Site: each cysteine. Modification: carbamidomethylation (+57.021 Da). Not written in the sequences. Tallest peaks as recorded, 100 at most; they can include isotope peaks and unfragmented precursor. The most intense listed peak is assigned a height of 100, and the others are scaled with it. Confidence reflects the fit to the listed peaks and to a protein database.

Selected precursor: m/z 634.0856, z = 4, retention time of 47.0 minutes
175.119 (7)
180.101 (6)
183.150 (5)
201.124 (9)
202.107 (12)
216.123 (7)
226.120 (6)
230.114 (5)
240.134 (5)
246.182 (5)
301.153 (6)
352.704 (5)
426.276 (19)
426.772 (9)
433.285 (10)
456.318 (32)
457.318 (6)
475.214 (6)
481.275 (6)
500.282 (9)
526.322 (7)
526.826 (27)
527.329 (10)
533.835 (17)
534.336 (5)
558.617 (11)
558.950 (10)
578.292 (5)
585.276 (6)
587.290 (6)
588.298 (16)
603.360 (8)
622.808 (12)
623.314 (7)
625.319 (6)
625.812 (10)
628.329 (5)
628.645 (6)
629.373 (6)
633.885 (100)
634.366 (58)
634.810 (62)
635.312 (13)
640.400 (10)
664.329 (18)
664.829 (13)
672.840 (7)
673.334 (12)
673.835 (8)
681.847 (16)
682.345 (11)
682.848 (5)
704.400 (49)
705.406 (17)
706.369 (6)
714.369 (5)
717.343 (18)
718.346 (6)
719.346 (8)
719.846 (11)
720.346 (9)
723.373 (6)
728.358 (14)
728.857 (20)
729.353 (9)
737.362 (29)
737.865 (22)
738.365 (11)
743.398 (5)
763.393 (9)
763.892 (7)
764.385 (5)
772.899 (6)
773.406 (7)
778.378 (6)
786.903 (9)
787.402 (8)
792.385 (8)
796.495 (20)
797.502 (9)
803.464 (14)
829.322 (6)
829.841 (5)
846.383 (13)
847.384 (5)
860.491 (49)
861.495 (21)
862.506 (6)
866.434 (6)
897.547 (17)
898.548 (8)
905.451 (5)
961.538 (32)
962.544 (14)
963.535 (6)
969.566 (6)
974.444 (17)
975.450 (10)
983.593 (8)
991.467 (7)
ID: KGDSSLEEQKAATQVTGVTM(+15.99)PLVK
Reliability: 99%
Modifications: oxidation on M20; Calculated mass: 2532.3105 Da; Intensity explained: 52%; Bond coverage: 17 of 23; Protein's organism: Ectocarpus siliculosus; Precursor neutral mass: 2532.313 Da; Order taken from the database: K1-D3, K10-A11, P21-L22, V23-K24
Peak identities: internal SL at 201.124, internal TQ at 230.114, y2 at 246.182, b3 at 301.153, y6^2+ at 352.704, y4 at 456.318, y4 isotope at 457.318, b5 at 475.214, y9^2+ at 481.275, b16^3+ at 558.617, b16^3+ isotope at 558.950, b11-H2O^2+ at 578.292, b11^2+ at 587.290, b6 at 588.298, y5 at 603.360, b12^2+ at 622.808, b12^2+ isotope at 623.314, y6-CH4SO at 640.400, b13-H2O^2+ at 664.329, b13-H2O^2+ isotope at 664.829, b13^2+ at 673.334, b13^2+ isotope at 673.835, y6 at 704.400, y6 isotope at 705.406, b7 at 717.343, b7 isotope at 718.346, b14-H2O^2+ at 728.358, b14-NH3^2+ at 728.857, b14-NH3^2+ isotope at 729.353, b14^2+ at 737.362, b14^2+ isotope at 737.865, b14^2+ 2nd isotope at 738.365, b22^3+ at 763.393, b15-NH3^2+ at 778.378, b15^2+ at 786.903, b15^2+ isotope at 787.402, y8-CH4SO at 796.495, y8-CH4SO isotope at 797.502, y7 at 803.464, b8 at 846.383, b8 isotope at 847.384, y8 at 860.491, y8 isotope at 861.495, y9-CH4SO at 897.547, y9-CH4SO isotope at 898.548, y9 at 961.538, y9 isotope at 962.544, b9 at 974.444, b9 isotope at 975.450

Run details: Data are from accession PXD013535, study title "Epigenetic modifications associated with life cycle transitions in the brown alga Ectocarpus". Species sampled: Ectocarpus siliculosus. Experimental condition: strain: Ec32; material: histones from isolated nuclei; extract: acid-extracted histones, SDS-PAGE gel band, protease digest. Digest: trypsin. Instrument used: Q Exactive HF-X. Fragmentation used: HCD.